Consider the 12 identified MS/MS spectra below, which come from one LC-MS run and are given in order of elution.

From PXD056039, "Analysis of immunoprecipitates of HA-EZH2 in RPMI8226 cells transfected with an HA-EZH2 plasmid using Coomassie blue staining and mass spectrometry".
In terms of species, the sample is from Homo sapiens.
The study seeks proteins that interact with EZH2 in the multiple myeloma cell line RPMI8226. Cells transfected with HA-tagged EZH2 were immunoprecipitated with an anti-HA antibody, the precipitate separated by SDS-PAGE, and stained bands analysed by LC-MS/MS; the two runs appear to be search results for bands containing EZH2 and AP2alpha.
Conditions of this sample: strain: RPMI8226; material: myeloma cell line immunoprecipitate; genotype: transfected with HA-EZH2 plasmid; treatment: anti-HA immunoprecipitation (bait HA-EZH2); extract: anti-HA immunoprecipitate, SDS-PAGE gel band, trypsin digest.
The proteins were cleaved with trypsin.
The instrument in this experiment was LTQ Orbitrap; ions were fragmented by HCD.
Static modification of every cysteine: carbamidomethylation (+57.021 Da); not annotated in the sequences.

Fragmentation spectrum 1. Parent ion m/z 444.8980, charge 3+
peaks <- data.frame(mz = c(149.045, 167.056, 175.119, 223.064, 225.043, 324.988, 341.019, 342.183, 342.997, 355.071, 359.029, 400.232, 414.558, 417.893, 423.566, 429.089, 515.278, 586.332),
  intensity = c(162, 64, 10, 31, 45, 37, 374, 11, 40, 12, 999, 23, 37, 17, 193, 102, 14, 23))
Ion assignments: 175.119 -> y1, 586.332 -> y5, 400.232 -> y7²⁺, 515.278 -> y9²⁺, 423.566 -> precursor-CH4SO³⁺
Top candidate: M[Oxidation]RTEGRPSVQR (fairly high)
Modifications: oxidation on M1 | Monoisotopic mass: 1331.6728 Da | From protein: Angiomotin (AMOT, Q4VCS5) | Protein's organism: Homo sapiens

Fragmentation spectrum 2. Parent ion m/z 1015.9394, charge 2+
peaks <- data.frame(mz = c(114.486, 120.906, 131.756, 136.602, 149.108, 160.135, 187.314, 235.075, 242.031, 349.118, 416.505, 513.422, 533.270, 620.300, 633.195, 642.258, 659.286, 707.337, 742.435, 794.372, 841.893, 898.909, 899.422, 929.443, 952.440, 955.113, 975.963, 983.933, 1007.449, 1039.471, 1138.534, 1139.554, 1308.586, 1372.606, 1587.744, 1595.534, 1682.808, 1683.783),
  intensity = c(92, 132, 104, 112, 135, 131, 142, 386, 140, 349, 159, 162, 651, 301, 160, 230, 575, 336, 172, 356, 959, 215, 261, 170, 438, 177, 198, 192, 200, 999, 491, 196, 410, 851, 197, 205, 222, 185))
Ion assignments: 533.270 -> y5, 620.300 -> y6, 707.337 -> y7, 794.372 -> y8, 952.440 -> y10, 1039.471 -> y11, 1138.534 -> y12, 1372.606 -> y14, 841.893 -> y17²⁺, 898.909 -> y18²⁺, 235.075 -> b2, 349.118 -> b3, 659.286 -> b6, 642.258 -> b6-NH3
Top candidate: SM[Oxidation]NPNVSM[Oxidation]VSSASSSPSSSR (high)
Modifications: oxidation on M2 and oxidation on M8 | Monoisotopic mass: 2029.8681 Da | From protein: DNA-binding protein SATB2 (SATB2, Q9UPW6) | Protein's organism: Homo sapiens

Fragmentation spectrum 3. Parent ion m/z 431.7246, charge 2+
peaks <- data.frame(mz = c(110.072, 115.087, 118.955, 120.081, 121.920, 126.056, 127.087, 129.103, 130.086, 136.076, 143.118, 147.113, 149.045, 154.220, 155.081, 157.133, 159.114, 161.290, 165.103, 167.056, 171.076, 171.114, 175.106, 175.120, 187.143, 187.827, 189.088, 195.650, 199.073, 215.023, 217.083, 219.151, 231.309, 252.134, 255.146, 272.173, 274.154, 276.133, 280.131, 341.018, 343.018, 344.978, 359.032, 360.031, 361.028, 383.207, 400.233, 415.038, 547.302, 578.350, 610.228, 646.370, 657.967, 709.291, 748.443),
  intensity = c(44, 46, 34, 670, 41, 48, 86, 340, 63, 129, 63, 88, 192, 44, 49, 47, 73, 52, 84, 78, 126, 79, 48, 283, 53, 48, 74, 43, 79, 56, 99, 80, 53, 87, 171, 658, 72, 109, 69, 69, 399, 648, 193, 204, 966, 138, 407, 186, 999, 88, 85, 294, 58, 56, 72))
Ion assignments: 175.120 -> y1, 272.173 -> y2, 400.233 -> y3, 547.302 -> y4, 274.154 -> y4²⁺, 646.370 -> y5, 217.083 -> b2, 255.146 -> y2-NH3, 383.207 -> y3-NH3, 199.073 -> b2-H2O, 189.088 -> a2, 276.133 -> FQ internal, 120.081 -> imm F
Top candidate: ESVFQPR (high)
Modifications: none | Monoisotopic mass: 861.4345 Da | From protein: E3 ubiquitin-protein ligase RNF10 (RNF10, Q8N5U6) | Protein's organism: Homo sapiens

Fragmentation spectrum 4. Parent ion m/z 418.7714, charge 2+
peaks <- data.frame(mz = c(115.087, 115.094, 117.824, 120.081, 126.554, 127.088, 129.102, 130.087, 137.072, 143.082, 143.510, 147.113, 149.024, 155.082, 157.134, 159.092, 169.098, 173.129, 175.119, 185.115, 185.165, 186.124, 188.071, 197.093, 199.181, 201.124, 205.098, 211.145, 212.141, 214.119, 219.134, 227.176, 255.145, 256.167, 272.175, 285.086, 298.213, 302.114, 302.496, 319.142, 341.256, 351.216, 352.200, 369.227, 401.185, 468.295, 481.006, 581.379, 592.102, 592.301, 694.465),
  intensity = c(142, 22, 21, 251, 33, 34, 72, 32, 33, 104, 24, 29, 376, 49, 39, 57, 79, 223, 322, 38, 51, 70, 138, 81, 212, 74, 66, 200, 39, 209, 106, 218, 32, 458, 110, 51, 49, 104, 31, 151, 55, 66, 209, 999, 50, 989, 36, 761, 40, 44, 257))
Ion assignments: 175.119 -> y1, 272.175 -> y2, 369.227 -> y3, 468.295 -> y4, 581.379 -> y5, 694.465 -> y6, 143.082 -> b2, 256.167 -> b3, 255.145 -> y2-NH3, 351.216 -> y3-H2O, 352.200 -> y3-NH3, 115.087 -> a2, 199.181 -> LL-CO internal, 227.176 -> LL internal, 298.213 -> ALL internal
Top candidate: AALLVPPR (high)
Modifications: none | Monoisotopic mass: 835.5280 Da | From protein: Plakophilin-2 (PKP2, Q99959) | Protein's organism: Homo sapiens

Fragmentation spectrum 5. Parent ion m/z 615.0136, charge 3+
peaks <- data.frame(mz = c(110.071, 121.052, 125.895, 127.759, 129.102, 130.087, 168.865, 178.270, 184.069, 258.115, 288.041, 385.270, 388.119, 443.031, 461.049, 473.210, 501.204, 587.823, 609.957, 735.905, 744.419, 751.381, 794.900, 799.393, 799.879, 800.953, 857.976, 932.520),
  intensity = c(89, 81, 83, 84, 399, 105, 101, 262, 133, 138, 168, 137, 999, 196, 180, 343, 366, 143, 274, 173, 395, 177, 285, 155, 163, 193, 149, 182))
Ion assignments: 932.520 -> y8, 587.823 -> y10²⁺, 744.419 -> y13²⁺, 800.953 -> y14²⁺, 857.976 -> y15²⁺, 129.102 -> y1-H2O, 130.087 -> y1-NH3, 735.905 -> y13-NH3²⁺
Top candidate: KNILAEELSTNKNQLK (fairly high)
Modifications: none | Monoisotopic mass: 1842.0211 Da | From protein: Progesterone-induced-blocking factor 1 (PIBF1, Q8WXW3) | Protein's organism: Homo sapiens

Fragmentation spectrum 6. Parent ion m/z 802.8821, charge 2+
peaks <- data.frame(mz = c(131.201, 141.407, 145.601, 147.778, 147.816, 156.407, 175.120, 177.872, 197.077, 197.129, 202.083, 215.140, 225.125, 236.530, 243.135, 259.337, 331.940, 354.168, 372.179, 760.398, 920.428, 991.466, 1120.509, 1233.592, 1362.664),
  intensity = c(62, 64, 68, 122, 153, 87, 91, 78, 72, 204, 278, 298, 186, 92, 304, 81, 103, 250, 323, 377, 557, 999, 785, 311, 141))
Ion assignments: 175.120 -> y1, 760.398 -> y6, 920.428 -> y7, 991.466 -> y8, 1120.509 -> y9, 1233.592 -> y10, 243.135 -> b2, 372.179 -> b3, 225.125 -> b2-H2O, 354.168 -> b3-H2O, 215.140 -> a2
Top candidate: ELELEACSQELQR (high)
Modifications: only the fixed ones | Monoisotopic mass: 1603.7512 Da | From protein: Leucine zipper putative tumor suppressor 2 (LZTS2, Q9BRK4) | Protein's organism: Homo sapiens

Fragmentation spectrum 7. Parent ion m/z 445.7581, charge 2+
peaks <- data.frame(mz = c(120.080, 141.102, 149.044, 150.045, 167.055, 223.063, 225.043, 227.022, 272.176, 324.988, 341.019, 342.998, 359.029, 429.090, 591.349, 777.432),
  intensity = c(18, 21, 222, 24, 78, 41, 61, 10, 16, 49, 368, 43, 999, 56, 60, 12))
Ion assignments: 591.349 -> y5, 777.432 -> y6, 272.176 -> a2
Top candidate: LWTLTTR (fairly high)
Modifications: none | Monoisotopic mass: 889.5022 Da | From protein: Leucine--tRNA ligase, mitochondrial (LARS2, Q15031) | Protein's organism: Homo sapiens

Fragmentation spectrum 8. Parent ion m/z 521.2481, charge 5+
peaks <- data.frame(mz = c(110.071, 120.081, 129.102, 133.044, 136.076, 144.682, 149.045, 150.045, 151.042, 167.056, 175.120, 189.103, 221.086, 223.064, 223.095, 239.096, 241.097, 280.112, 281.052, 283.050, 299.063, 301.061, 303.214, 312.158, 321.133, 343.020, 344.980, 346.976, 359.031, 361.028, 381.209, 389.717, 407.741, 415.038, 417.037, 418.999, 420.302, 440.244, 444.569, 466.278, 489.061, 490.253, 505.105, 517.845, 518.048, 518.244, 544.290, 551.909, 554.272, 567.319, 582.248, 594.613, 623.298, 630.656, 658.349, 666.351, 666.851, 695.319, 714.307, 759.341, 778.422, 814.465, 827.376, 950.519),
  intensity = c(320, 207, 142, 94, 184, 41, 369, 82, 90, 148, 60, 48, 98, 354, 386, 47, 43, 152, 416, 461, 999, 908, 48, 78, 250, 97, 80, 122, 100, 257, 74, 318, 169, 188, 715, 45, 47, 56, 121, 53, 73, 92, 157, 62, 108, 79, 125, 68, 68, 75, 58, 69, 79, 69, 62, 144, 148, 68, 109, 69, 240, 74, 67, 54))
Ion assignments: 175.120 -> y1, 303.214 -> y2, 466.278 -> y3, 567.319 -> y4, 778.422 -> y6, 389.717 -> y6²⁺, 440.244 -> y7²⁺, 950.519 -> y8, 544.290 -> y9²⁺, 666.351 -> y11²⁺, 444.569 -> y11³⁺, 490.253 -> y12³⁺, 714.307 -> b5, 381.209 -> y6-NH3²⁺, 582.248 -> b4-NH3, 133.044 -> a1, 280.112 -> a2, 517.845 -> precursor-NH3⁵⁺, 554.272 -> PFHAT internal, 110.071 -> imm H, 120.081 -> imm F, 136.076 -> imm Y, 518.048 -> precursor-NH3⁵⁺+i, 518.244 -> precursor-NH3⁵⁺+2i, 666.851 -> y11²⁺+i
Top candidate: CFKYDCFLHPFHATPNTYKR (high)
Modifications: only the fixed ones | Monoisotopic mass: 2601.2046 Da | From protein: Histone-lysine N-methyltransferase EZH2 (EZH2, Q15910) | Protein's organism: Homo sapiens

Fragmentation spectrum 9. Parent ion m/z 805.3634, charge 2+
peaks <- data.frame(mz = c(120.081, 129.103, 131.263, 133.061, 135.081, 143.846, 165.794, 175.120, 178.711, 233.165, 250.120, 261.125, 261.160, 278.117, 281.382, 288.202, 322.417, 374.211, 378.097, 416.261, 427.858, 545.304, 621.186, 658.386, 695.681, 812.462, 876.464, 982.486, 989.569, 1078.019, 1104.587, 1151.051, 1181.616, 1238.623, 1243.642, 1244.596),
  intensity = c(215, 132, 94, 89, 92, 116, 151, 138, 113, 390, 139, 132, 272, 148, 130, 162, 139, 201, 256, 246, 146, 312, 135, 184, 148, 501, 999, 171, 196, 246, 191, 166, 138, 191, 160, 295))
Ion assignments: 175.120 -> y1, 288.202 -> y2, 416.261 -> y3, 545.304 -> y4, 658.386 -> y5, 876.464 -> y7, 1104.587 -> y9, 621.186 -> b5, 812.462 -> y7-CH4SO, 378.097 -> DM[Oxidation]D internal
Top candidate: DQDM[Oxidation]DIAM[Oxidation]IEQLR (high)
Modifications: oxidation on M4 and oxidation on M8 | Monoisotopic mass: 1608.7124 Da | From protein: Leucine-rich repeat and calponin homology domain-containing protein 1 (LRCH1, Q9Y2L9) | Protein's organism: Homo sapiens

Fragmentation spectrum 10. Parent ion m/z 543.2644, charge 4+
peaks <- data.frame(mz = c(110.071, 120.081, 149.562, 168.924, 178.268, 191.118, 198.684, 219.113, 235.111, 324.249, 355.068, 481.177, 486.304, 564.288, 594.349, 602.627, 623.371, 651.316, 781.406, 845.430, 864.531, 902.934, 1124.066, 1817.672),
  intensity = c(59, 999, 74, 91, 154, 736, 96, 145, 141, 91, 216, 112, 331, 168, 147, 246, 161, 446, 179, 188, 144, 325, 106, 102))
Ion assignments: 486.304 -> y4, 623.371 -> y5, 864.531 -> y7, 594.349 -> y9²⁺, 845.430 -> y13²⁺, 902.934 -> y14²⁺, 651.316 -> y15³⁺, 219.113 -> b2, 191.118 -> a2, 110.071 -> imm H, 120.081 -> imm F
Top candidate: AFFDEEEDHWKLHPITR (fairly high)
Modifications: none | Monoisotopic mass: 2169.0280 Da | From protein: Kinesin-like protein KIF3B (KIF3B, O15066) | Protein's organism: Homo sapiens

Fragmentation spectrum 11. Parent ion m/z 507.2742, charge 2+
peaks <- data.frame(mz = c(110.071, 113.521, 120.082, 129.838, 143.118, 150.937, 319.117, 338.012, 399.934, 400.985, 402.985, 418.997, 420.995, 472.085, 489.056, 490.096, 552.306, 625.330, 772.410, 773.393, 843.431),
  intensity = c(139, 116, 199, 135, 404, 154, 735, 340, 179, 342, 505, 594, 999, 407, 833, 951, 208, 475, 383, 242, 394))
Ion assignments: 625.330 -> y5, 772.410 -> y6, 843.431 -> y7, 143.118 -> a2, 120.082 -> imm F
Top candidate: GLAFSSYLR (fairly high)
Modifications: none | Monoisotopic mass: 1012.5342 Da | From protein: E3 ubiquitin-protein ligase RFWD3 (RFWD3, Q6PCD5) | Protein's organism: Homo sapiens

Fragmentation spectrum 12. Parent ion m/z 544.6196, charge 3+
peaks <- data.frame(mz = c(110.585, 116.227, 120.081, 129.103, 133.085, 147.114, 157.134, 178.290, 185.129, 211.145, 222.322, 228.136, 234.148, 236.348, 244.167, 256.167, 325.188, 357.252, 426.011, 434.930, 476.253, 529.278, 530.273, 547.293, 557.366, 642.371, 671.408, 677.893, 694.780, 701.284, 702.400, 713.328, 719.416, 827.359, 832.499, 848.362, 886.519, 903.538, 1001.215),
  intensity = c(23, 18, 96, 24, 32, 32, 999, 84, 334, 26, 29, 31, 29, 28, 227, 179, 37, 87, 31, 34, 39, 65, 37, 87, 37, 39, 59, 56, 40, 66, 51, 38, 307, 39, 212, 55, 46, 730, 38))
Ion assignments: 147.114 -> y1, 234.148 -> y2, 557.366 -> y5, 671.408 -> y6, 701.284 -> b6, 848.362 -> b7, 129.103 -> y1-H2O, 120.081 -> imm F
Top candidate: HFEGTEFLNPLISK (fairly high)
Modifications: none | Monoisotopic mass: 1630.8355 Da